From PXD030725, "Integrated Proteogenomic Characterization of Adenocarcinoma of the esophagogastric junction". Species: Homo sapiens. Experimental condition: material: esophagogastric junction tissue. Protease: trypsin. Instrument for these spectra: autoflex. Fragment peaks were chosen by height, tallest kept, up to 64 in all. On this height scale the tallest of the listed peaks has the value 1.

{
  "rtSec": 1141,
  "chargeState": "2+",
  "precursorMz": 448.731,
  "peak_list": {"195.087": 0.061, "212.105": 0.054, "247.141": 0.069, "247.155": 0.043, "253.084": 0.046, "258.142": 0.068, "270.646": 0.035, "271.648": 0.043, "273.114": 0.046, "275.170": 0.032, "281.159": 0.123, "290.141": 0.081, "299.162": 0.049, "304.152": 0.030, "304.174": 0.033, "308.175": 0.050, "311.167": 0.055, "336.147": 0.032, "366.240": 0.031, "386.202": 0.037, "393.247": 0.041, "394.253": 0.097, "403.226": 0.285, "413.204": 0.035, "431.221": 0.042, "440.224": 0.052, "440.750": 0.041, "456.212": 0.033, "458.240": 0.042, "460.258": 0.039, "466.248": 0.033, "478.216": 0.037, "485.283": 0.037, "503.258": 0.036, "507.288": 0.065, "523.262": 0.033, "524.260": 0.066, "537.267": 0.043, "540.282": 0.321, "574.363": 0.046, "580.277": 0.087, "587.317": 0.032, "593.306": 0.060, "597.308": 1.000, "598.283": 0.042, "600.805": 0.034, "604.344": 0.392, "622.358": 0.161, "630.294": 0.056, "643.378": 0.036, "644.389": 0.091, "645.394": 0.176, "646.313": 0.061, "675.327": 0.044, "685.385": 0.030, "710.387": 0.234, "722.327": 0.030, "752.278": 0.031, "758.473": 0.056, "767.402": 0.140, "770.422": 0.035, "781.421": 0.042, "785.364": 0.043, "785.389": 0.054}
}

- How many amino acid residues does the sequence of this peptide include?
  It has 8 residues.

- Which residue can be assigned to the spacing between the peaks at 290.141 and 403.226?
  The gap equals 113.085 and corresponds to leucine or isoleucine (L/I), which has a residue mass of 113.084.

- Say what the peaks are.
  m/z 290.141: y(2) +DR
m/z 403.226: y(3) +L
m/z 540.282: y(4) +H
m/z 270.646: y(4) 2+
m/z 597.308: y(5) +G
m/z 299.162: y(5) 2+
m/z 710.387: y(6) +I
m/z 781.421: y(7) +A
m/z 722.327: b(7)
m/z 273.114: y(2)-NH3
m/z 386.202: y(3)-NH3
m/z 523.262: y(4)-NH3
m/z 580.277: y(5)-NH3
m/z 440.224: p-NH3 2+
m/z 195.087: int(GH)

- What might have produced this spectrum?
  DAIGHLDR [almost certain]

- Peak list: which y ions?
  y2, y3, y4, y5, y6 and y7.

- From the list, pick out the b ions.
  b7.